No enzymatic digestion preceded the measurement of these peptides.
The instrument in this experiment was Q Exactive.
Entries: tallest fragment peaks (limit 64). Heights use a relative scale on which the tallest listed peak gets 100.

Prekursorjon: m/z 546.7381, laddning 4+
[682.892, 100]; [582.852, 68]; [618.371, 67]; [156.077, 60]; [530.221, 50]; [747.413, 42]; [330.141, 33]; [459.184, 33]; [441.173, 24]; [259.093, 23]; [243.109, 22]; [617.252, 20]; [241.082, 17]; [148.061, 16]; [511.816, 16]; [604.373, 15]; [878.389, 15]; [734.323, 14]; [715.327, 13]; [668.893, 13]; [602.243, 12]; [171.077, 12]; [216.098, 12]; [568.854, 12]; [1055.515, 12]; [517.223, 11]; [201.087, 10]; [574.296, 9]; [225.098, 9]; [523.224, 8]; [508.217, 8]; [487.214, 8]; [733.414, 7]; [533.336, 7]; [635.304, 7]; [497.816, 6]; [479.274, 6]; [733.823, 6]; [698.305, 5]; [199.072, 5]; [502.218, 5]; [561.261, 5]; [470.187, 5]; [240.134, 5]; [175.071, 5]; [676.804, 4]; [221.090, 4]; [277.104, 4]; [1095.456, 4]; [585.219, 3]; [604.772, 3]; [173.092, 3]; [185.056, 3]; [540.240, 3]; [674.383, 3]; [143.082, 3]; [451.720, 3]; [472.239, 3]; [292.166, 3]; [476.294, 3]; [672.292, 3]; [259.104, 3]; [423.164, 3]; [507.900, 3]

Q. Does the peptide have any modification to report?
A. No, there is none to report.

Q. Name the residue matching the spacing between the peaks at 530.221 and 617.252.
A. Gap of 87.031 observed, consistent with residue mass 87.032 for serine (S).

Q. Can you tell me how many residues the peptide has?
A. 20 residues long.

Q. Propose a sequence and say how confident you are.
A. NEKDDLYKDSSGNTSAESSH (prob. 0.99)

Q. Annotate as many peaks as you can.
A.
156.08: y1
216.10: a2
221.09: y4-H2O++
225.10: y2-H2O
243.11: y2
259.10: SGN internal
330.14: y3
441.17: y4-H2O
459.18: y4
470.19: b4-NH3
472.24: KDDL internal
487.21: b4
530.22: y5
561.26: b9++
585.22: b5-NH3
602.24: b5
604.77: b10++
617.25: y6
676.80: b12++
698.31: b6-NH3
715.33: b6
733.82: b13++
878.39: b7

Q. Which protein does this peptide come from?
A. Trans-Golgi network integral membrane protein 1 (Tgoln1, Q62313, Mus musculus), residues 281 to 300 (shared; other genes: 1).